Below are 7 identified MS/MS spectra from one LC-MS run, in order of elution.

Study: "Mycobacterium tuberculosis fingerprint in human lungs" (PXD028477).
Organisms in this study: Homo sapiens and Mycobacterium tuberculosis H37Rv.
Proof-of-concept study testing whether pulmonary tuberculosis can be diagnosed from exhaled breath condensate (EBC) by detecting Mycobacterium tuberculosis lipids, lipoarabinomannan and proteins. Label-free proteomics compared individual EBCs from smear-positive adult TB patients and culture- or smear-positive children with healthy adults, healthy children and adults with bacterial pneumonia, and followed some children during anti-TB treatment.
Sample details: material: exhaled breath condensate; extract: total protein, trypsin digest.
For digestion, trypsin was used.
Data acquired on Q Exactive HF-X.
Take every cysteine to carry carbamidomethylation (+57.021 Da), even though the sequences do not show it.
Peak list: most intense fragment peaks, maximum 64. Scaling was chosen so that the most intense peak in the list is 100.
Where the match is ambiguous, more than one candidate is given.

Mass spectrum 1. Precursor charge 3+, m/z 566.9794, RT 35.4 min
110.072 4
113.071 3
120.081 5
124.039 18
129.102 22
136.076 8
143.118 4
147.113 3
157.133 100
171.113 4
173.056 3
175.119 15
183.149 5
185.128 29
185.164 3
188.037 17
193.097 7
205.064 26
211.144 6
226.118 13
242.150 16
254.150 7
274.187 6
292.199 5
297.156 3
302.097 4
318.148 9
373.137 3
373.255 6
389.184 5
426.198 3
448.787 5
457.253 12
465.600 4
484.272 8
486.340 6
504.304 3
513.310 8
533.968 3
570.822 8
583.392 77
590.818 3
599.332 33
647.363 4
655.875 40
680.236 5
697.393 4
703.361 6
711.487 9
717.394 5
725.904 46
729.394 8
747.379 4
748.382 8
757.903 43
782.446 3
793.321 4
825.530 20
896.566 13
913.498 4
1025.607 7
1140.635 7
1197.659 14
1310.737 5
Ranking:
1) ALGM(+15.99)LGDEANKPLVVR [0.99]
Mods: oxidation on M4
Elemental formula: C73H127N21O23S
Calculated mass: 1697.9134 Da
Error: +1.7 ppm
Matched intensity: 77%
Bonds covered: 14 of 15
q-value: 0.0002
Marked peaks:
110.072 4 unknown
113.071 3 unknown
120.081 5 unknown
124.039 18 unknown
129.102 22 unknown
136.076 8 unknown
143.118 4 internal-LG-CO
147.113 3 unknown
157.133 100 a2
171.113 4 internal-LG
173.056 3 internal-GD
175.119 15 y1
183.149 5 internal-PL-CO
185.128 29 b2
185.164 3 unknown
188.037 17 unknown
193.097 7 unknown
205.064 26 internal-GM(+15.99)
211.144 6 internal-PL
226.118 13 unknown
242.150 16 b3
254.150 7 unknown
274.187 6 y2
292.199 5 y5++
297.156 3 unknown
302.097 4 internal-GDE
318.148 9 internal-LGM(+15.99)
373.137 3 internal-GDEA
373.255 6 y3
389.184 5 b4
426.198 3 unknown
448.787 5 y8++
457.253 12 unknown
465.600 4 unknown
484.272 8 unknown
486.340 6 y4
504.304 3 y9-H2O++
513.310 8 y9++
533.968 3 unknown
570.822 8 y10++
583.392 77 y5
590.818 3 y11-NH3++
599.332 33 y11++
647.363 4 y12-NH3++
655.875 40 y12++
680.236 5 unknown
697.393 4 y13-CH4SO++
703.361 6 unknown
711.487 9 y6
717.394 5 unknown
725.904 46 y14-CH4SO++
729.394 8 y13++
747.379 4 unknown
748.382 8 unknown
757.903 43 y14++
782.446 3 unknown
793.321 4 unknown
825.530 20 y7
896.566 13 y8
913.498 4 unknown
1025.607 7 y9
1140.635 7 y10
1197.659 14 y11
1310.737 5 y12

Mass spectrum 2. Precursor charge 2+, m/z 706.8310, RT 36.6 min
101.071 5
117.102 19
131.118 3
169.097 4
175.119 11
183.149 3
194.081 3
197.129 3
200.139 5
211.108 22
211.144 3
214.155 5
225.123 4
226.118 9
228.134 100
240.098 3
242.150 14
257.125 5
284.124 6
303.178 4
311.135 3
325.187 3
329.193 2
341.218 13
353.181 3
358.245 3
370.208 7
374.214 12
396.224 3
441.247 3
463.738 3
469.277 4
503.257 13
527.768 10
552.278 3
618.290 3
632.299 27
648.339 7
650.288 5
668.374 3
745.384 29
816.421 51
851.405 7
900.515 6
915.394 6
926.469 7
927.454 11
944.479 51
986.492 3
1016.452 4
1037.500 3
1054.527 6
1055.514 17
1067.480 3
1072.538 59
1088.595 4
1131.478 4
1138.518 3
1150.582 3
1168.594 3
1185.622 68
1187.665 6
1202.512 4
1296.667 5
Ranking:
1) LPADTPM(+15.99)YGFER [0.90]
Mods: oxidation on M7
Elemental formula: C63H93N15O20S
Calculated mass: 1411.6442 Da
Error: +2.3 ppm
Matched intensity: 7%
Bonds covered: 5 of 11
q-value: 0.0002
Marked peaks:
101.071 5 unknown
117.102 19 unknown
131.118 3 unknown
169.097 4 unknown
175.119 11 y1
183.149 3 a2
194.081 3 unknown
197.129 3 unknown
200.139 5 unknown
211.108 22 unknown
211.144 3 b2
214.155 5 unknown
225.123 4 unknown
226.118 9 unknown
228.134 100 unknown
240.098 3 unknown
242.150 14 unknown
257.125 5 unknown
284.124 6 unknown
303.178 4 unknown
311.135 3 unknown
325.187 3 unknown
329.193 2 unknown
341.218 13 unknown
353.181 3 unknown
358.245 3 unknown
370.208 7 unknown
374.214 12 unknown
396.224 3 unknown
441.247 3 unknown
463.738 3 unknown
469.277 4 unknown
503.257 13 unknown
527.768 10 unknown
552.278 3 unknown
618.290 3 y11-CH4SO++
632.299 27 unknown
648.339 7 unknown
650.288 5 y11++
668.374 3 unknown
745.384 29 unknown
816.421 51 unknown
851.405 7 y7-CH4SO
900.515 6 unknown
915.394 6 unknown
926.469 7 unknown
927.454 11 unknown
944.479 51 unknown
986.492 3 unknown
1016.452 4 y8
1037.500 3 unknown
1054.527 6 unknown
1055.514 17 unknown
1067.480 3 y9-CH4SO
1072.538 59 unknown
1088.595 4 unknown
1131.478 4 y9
1138.518 3 y10-CH4SO
1150.582 3 unknown
1168.594 3 unknown
1185.622 68 unknown
1187.665 6 unknown
1202.512 4 y10
1296.667 5 unknown
Probably co-isolated: VQIQQAIEEAQR, 2+, precursor 706.88. Ions: b2 228.134, y2 303.178, b3 341.218, y3 374.214, b4 469.277, y4 503.257, y5 632.299, b6 668.374, y6 745.384, y7 816.421, y8 944.479, y9 1072.538, y10 1185.622

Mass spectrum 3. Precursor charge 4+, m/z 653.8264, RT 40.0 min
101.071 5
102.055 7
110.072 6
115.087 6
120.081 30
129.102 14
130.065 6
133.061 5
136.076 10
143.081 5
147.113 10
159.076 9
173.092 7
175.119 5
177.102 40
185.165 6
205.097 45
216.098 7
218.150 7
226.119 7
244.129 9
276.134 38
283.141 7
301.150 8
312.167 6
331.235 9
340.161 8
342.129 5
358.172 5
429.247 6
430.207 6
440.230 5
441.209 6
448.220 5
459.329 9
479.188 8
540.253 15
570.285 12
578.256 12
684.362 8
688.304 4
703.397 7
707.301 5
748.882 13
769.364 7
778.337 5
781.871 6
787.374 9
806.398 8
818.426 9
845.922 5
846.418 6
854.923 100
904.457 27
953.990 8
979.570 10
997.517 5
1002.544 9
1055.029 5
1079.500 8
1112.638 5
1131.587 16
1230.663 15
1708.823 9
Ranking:
1) GFAATGGGSVVPDEHVEALDEDKLAK [0.99]
Mods: none
Elemental formula: C113H178N30O41
Calculated mass: 2611.2766 Da
Error: -0.0 ppm
Matched intensity: 80%
Bonds covered: 18 of 25
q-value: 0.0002
Marked peaks:
101.071 5 unknown
102.055 7 immonium E
110.072 6 immonium H
115.087 6 internal-AA-CO
120.081 30 immonium F
129.102 14 y1-H2O
130.065 6 unknown
133.061 5 unknown
136.076 10 unknown
143.081 5 internal-AA
147.113 10 y1
159.076 9 internal-TG
173.092 7 internal-AT
175.119 5 unknown
177.102 40 a2
185.165 6 unknown
205.097 45 b2
216.098 7 internal-TGG
218.150 7 y2
226.119 7 unknown
244.129 9 internal-DK
276.134 38 b3
283.141 7 unknown
301.150 8 internal-AATG
312.167 6 unknown
331.235 9 y3
340.161 8 unknown
342.129 5 internal-PDE
358.172 5 unknown
429.247 6 unknown
430.207 6 b5-H2O
440.230 5 unknown
441.209 6 unknown
448.220 5 b5
459.329 9 y4
479.188 8 internal-PDEH
540.253 15 unknown
570.285 12 y15+++
578.256 12 internal-PDEHV
684.362 8 y12++
688.304 4 b9-H2O
703.397 7 y6
707.301 5 internal-PDEHVE
748.882 13 y13++
769.364 7 unknown
778.337 5 unknown
781.871 6 unknown
787.374 9 b10-H2O
806.398 8 y14++
818.426 9 y7
845.922 5 y15-H2O++
846.418 6 y15-NH3++
854.923 100 y15++
904.457 27 b11
953.990 8 y17++
979.570 10 unknown
997.517 5 y18++
1002.544 9 y9
1055.029 5 unknown
1079.500 8 unknown
1112.638 5 unknown
1131.587 16 y10
1230.663 15 y11
1708.823 9 y15

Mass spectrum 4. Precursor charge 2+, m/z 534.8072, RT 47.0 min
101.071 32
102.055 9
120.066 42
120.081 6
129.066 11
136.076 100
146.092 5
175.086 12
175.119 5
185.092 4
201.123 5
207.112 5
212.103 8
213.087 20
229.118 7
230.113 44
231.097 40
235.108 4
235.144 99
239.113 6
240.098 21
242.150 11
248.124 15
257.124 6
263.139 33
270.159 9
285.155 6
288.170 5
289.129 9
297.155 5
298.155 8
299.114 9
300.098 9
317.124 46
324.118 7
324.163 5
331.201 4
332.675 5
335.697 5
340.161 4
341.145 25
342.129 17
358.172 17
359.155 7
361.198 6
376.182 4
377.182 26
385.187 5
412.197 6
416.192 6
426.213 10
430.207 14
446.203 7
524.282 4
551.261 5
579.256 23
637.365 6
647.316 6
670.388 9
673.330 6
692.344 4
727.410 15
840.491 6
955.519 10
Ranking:
1) IDLGPDLVAR [0.90]
Mods: none
Elemental formula: C47H81N13O15
Calculated mass: 1067.5975 Da
Error: +2.2 ppm
Matched intensity: 7%
Bonds covered: 5 of 9
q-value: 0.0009
Marked peaks:
101.071 32 unknown
102.055 9 unknown
120.066 42 unknown
120.081 6 unknown
129.066 11 unknown
136.076 100 unknown
146.092 5 unknown
175.086 12 unknown
175.119 5 y1
185.092 4 unknown
201.123 5 a2
207.112 5 unknown
212.103 8 unknown
213.087 20 unknown
229.118 7 b2
230.113 44 unknown
231.097 40 unknown
235.108 4 unknown
235.144 99 unknown
239.113 6 unknown
240.098 21 unknown
242.150 11 unknown
248.124 15 unknown
257.124 6 unknown
263.139 33 unknown
270.159 9 unknown
285.155 6 unknown
288.170 5 unknown
289.129 9 unknown
297.155 5 unknown
298.155 8 unknown
299.114 9 unknown
300.098 9 unknown
317.124 46 unknown
324.118 7 unknown
324.163 5 unknown
331.201 4 unknown
332.675 5 unknown
335.697 5 y6++
340.161 4 unknown
341.145 25 unknown
342.129 17 unknown
358.172 17 unknown
359.155 7 unknown
361.198 6 unknown
376.182 4 unknown
377.182 26 unknown
385.187 5 unknown
412.197 6 unknown
416.192 6 unknown
426.213 10 unknown
430.207 14 unknown
446.203 7 unknown
524.282 4 unknown
551.261 5 unknown
579.256 23 unknown
637.365 6 unknown
647.316 6 unknown
670.388 9 y6
673.330 6 unknown
692.344 4 unknown
727.410 15 y7
840.491 6 y8
955.519 10 y9

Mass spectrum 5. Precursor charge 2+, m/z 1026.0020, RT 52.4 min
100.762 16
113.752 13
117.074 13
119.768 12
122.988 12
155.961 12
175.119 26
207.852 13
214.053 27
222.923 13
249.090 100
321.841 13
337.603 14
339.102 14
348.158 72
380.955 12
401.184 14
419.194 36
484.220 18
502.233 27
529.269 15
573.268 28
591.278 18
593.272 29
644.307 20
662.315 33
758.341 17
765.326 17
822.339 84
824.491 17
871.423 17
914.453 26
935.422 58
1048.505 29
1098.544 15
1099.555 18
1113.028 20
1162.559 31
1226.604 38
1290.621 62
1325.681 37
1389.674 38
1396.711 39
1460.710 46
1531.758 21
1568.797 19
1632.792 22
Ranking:
1) TM(+15.99)VATAAVQNLLGGDEAM(+15.99)AR [0.99]
Mods: oxidation on M2 and oxidation on M18
Elemental formula: C83H143N25O31S2
Calculated mass: 2049.9823 Da
Error: +3.5 ppm
Matched intensity: 79%
Bonds covered: 14 of 19
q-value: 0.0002
Marked peaks:
100.762 16 unknown
113.752 13 unknown
117.074 13 unknown
119.768 12 unknown
122.988 12 unknown
155.961 12 unknown
175.119 26 y1
207.852 13 unknown
214.053 27 unknown
222.923 13 unknown
249.090 100 b2
321.841 13 unknown
337.603 14 unknown
339.102 14 unknown
348.158 72 b3
380.955 12 unknown
401.184 14 b4-H2O
419.194 36 b4
484.220 18 unknown
502.233 27 b5-H2O
529.269 15 y5-CH4SO
573.268 28 b6-H2O
591.278 18 b6
593.272 29 y5
644.307 20 b7-H2O
662.315 33 b7
758.341 17 y8-CH4SO
765.326 17 y7
822.339 84 y8
824.491 17 unknown
871.423 17 b9-H2O
914.453 26 unknown
935.422 58 y9
1048.505 29 y10
1098.544 15 b11-H2O
1099.555 18 b11-NH3
1113.028 20 unknown
1162.559 31 y11
1226.604 38 y12-CH4SO
1290.621 62 y12
1325.681 37 b14-H2O
1389.674 38 y13
1396.711 39 y14-CH4SO
1460.710 46 y14
1531.758 21 y15
1568.797 19 y16-CH4SO
1632.792 22 y16

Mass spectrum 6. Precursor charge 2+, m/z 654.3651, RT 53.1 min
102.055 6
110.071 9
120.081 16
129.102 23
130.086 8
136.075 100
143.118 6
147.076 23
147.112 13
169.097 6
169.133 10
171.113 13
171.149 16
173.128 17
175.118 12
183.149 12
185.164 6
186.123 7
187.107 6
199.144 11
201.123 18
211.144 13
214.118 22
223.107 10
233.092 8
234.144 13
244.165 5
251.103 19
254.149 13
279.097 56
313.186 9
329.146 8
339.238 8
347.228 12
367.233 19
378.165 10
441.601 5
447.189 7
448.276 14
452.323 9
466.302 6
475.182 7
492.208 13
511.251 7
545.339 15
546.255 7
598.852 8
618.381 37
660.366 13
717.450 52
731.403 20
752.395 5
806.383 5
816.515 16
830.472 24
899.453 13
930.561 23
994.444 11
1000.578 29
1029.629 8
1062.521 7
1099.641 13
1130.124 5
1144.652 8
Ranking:
1) YDVNVVGLTLSK [0.99]
Mods: none
Elemental formula: C59H98N14O19
Calculated mass: 1306.7133 Da
Error: +1.8 ppm
Matched intensity: 59%
Bonds covered: 10 of 11
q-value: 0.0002
Marked peaks:
102.055 6 unknown
110.071 9 unknown
120.081 16 unknown
129.102 23 y1-H2O
130.086 8 y1-NH3
136.075 100 immonium Y
143.118 6 internal-GL-CO
147.076 23 unknown
147.112 13 y1
169.097 6 unknown
169.133 10 unknown
171.113 13 internal-GL
171.149 16 internal-VV-CO
173.128 17 internal-LS-CO
175.118 12 unknown
183.149 12 unknown
185.164 6 unknown
186.123 7 internal-VN-CO
187.107 6 unknown
199.144 11 internal-VV
201.123 18 internal-LS
211.144 13 unknown
214.118 22 internal-VN
223.107 10 unknown
233.092 8 unknown
234.144 13 y2
244.165 5 unknown
251.103 19 a2
254.149 13 unknown
279.097 56 b2
313.186 9 internal-VNV
329.146 8 internal-DVN
339.238 8 unknown
347.228 12 y3
367.233 19 unknown
378.165 10 b3
441.601 5 unknown
447.189 7 unknown
448.276 14 y4
452.323 9 unknown
466.302 6 unknown
475.182 7 b4-NH3
492.208 13 b4
511.251 7 unknown
545.339 15 unknown
546.255 7 unknown
598.852 8 unknown
618.381 37 y6
660.366 13 unknown
717.450 52 y7
731.403 20 unknown
752.395 5 unknown
806.383 5 unknown
816.515 16 y8
830.472 24 unknown
899.453 13 unknown
930.561 23 y9
994.444 11 unknown
1000.578 29 unknown
1029.629 8 y10
1062.521 7 unknown
1099.641 13 unknown
1130.124 5 unknown
1144.652 8 y11

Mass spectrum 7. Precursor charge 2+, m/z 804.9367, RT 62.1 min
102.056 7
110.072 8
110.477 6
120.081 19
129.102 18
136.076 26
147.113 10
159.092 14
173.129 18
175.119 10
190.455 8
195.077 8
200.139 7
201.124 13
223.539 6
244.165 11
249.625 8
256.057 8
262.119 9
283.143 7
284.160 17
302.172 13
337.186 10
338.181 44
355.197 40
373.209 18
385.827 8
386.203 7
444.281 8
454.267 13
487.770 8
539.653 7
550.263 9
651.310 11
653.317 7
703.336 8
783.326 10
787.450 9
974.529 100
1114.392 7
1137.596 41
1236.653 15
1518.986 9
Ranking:
1) SLTAVYPLLTPDYR [0.99]
Mods: none
Elemental formula: C75H117N17O22
Calculated mass: 1607.8559 Da
Error: +1.8 ppm
Matched intensity: 60%
Bonds covered: 9 of 13
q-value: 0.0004
Marked peaks:
102.056 7 unknown
110.072 8 unknown
110.477 6 unknown
120.081 19 unknown
129.102 18 unknown
136.076 26 immonium Y
147.113 10 unknown
159.092 14 unknown
173.129 18 a2
175.119 10 y1
190.455 8 unknown
195.077 8 unknown
200.139 7 unknown
201.124 13 b2
223.539 6 unknown
244.165 11 unknown
249.625 8 unknown
256.057 8 unknown
262.119 9 unknown
283.143 7 unknown
284.160 17 b3-H2O
302.172 13 b3
337.186 10 unknown
338.181 44 y2
355.197 40 b4-H2O
373.209 18 b4
385.827 8 unknown
386.203 7 unknown
444.281 8 unknown
454.267 13 b5-H2O
487.770 8 y8++
539.653 7 unknown
550.263 9 y4
651.310 11 y5
653.317 7 unknown
703.336 8 unknown
783.326 10 unknown
787.450 9 unknown
974.529 100 y8
1114.392 7 unknown
1137.596 41 y9
1236.653 15 unknown
1518.986 9 unknown